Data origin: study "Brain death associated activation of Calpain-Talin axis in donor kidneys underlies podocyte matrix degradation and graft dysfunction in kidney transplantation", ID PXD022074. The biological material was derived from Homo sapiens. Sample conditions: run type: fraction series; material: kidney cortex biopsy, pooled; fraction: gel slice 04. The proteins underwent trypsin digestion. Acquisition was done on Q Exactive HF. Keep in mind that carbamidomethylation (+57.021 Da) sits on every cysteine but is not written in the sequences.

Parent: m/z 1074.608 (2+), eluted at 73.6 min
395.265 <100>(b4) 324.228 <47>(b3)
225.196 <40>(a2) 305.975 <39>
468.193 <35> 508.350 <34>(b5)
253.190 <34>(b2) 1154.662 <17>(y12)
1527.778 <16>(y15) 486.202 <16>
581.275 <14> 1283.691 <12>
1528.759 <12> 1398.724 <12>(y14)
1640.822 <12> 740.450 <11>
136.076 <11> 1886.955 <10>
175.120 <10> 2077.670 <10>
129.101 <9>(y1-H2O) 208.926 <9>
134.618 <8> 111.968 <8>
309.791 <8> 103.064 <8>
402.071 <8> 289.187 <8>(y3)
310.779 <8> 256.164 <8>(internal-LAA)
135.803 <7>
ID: [+26.0157]-LLAALLEDEGGSGRPLLQAAK
Estimated probability: 40%
Other possibilities: none of these - 60%
Observed mass: 2147.201 Da